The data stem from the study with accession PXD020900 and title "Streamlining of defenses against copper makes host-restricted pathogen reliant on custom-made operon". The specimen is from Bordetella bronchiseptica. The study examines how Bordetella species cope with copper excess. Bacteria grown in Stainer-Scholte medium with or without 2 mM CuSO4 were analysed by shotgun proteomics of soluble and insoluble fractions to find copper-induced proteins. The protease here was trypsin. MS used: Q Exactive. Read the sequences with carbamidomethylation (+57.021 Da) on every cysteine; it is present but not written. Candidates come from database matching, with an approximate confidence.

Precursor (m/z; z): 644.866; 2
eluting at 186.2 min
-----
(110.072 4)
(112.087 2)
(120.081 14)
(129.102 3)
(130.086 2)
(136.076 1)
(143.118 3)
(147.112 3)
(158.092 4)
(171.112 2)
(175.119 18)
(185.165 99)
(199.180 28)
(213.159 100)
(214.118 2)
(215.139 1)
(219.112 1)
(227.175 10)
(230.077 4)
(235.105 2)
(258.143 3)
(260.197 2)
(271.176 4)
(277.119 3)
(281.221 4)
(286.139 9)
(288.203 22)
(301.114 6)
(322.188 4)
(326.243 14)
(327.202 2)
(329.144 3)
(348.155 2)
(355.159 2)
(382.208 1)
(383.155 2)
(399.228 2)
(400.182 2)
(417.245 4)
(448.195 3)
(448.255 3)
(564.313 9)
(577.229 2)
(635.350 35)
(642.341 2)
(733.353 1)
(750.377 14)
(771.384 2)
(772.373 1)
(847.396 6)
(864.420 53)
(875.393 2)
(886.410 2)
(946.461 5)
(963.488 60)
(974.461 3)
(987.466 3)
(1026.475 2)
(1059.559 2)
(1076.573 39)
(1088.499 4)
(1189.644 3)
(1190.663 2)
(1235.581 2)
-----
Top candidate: VLIVNDAFELR (confidence 99%)
Mods: none
Molecular formula: C59H97N15O17
Protein match: Inosine-5'-monophosphate dehydrogenase (guaB, A0ABR4REA7)
Organism: Bordetella bronchiseptica
Precursor neutral mass: 1287.717 Da
Residues the ladder does not order: V1-L2
Peak identities:
| m/z | ion |
|---|---|
| 175.119 | y1 |
| 288.203 | y2 |
| 417.245 | y3 |
| 564.313 | y4 |
| 635.350 | y5 |
| 750.377 | y6 |
| 864.420 | y7 |
| 963.488 | y8 |
| 1076.573 | y9 |
| 213.159 | b2 |
| 326.243 | b3 |
| 158.092 | y1-NH3 |
| 271.176 | y2-NH3 |
| 733.353 | y6-NH3 |
| 847.396 | y7-NH3 |
| 946.461 | y8-NH3 |
| 185.165 | a2 |
| 199.180 | int(LI-CO) |
| 214.118 | int(VN) |
| 219.112 | int(AF) |
| 227.175 | int(LI) |
| 230.077 | int(ND) |
| 277.119 | int(FE) |
| 301.114 | int(NDA) |
| 327.202 | int(IVN) |
| 329.144 | int(VND) |
| 348.155 | int(AFE) |
| 400.182 | int(VNDA) |
| 112.087 | imm R-NH3 |
| 120.081 | imm F |